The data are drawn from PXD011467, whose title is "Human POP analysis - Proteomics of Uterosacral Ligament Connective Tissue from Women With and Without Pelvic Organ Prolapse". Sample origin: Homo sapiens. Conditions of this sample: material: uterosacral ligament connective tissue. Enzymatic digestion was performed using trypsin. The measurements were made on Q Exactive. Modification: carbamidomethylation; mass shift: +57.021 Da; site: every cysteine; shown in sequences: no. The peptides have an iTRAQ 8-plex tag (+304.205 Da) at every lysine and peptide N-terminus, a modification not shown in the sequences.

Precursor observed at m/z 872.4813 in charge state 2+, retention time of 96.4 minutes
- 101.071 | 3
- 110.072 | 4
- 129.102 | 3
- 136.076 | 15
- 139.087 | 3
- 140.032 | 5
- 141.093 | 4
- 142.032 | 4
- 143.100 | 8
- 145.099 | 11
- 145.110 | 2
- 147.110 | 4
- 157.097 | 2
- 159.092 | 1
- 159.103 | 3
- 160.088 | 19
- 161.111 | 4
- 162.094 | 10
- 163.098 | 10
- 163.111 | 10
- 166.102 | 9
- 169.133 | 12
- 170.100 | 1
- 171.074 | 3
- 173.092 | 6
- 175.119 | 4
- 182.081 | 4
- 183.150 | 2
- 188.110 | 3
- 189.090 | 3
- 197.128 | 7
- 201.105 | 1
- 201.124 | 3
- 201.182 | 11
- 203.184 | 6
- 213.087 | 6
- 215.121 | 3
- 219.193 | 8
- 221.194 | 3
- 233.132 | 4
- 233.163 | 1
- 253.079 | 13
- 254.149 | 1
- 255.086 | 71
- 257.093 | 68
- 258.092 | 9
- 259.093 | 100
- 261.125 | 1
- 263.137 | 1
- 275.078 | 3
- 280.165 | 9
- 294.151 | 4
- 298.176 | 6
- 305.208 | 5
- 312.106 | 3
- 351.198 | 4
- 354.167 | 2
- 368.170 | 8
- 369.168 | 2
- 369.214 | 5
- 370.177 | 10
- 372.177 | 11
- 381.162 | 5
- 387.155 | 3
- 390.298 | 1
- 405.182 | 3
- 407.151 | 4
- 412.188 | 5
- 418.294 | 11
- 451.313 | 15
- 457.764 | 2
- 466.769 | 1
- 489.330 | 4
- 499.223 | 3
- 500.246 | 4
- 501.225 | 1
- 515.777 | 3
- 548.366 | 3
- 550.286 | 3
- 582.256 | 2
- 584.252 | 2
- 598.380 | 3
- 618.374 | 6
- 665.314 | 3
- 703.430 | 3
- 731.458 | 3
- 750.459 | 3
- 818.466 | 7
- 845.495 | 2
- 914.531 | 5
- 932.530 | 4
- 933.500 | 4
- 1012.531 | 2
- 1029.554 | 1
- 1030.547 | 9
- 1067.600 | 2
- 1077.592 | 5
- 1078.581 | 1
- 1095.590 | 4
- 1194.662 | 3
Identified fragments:
| m/z | ion |
|---|---|
| 136.076 | immonium Y |
| 182.081 | y1 |
| 354.167 | y3 |
| 390.298 | a1 |
| 418.294 | b1 |
| 489.330 | b2 |
| 550.286 | y5 |
| 618.374 | b3 |
| 731.458 | b4 |
| 845.495 | b5 |
| 914.531 | b6-18 |
| 932.530 | b6 |
| 1067.600 | a7 |
| 1077.592 | b7-18 |
| 1078.581 | b7-17 |
| 1095.590 | b7 |
| 1194.662 | b8 |
Possible peptides: {"LAELNSYVPVTAY": "highly likely, 85%"}
Explained intensity: 11%
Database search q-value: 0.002
Organism: Homo sapiens
Measured neutral mass: 1742.948 Da
Specificity: one end was not made by the enzyme